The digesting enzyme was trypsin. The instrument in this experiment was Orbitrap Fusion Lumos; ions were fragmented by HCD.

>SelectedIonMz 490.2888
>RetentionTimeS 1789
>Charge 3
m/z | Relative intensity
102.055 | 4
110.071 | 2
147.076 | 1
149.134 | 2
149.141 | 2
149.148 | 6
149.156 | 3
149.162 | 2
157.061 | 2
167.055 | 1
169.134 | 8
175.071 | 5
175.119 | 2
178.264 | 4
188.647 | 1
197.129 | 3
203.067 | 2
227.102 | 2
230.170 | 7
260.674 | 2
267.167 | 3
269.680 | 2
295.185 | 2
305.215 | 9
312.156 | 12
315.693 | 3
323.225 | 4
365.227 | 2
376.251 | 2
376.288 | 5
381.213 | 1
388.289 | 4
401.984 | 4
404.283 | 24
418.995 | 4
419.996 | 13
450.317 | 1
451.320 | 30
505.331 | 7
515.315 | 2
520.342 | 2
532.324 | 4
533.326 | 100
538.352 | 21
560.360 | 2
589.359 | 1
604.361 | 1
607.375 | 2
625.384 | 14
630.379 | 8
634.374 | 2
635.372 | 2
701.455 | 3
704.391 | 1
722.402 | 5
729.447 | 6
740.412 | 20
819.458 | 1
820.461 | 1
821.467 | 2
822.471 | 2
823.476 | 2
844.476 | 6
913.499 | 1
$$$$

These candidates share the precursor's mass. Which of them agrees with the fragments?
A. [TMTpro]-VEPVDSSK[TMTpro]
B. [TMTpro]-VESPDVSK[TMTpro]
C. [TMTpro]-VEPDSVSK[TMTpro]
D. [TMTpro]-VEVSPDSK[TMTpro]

A ([TMTpro]-VEPVDSSK[TMTpro]).

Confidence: near certain
Peak labels: b2 (533.33) | y1 (451.32) | b1 (404.28) | y2 (538.35) | y4 (740.41) | y3 (625.38) | int(PVD) (312.16) | intact tag (305.22) | int(PV-CO) (169.13) | b3 (630.38) | a2 (505.33) | b4 (729.45) | b5 (844.48) | int(SS) (175.07) | y4-H2O (722.40) | a1 (376.29) | imm. E (102.06) | int(PV) (197.13) | a4 (701.46) | y2-H2O^2 (260.67) | int(DS) (203.07) | b2-H2O (515.32) | int(EP) (227.10) | y2^2 (269.68) | y2-H2O (520.34) | int(SS-H2O) (157.06) | y5-H2O (821.47) | y3-H2O (607.38) | b6-H2O (913.50) | int(SS-CO) (147.08)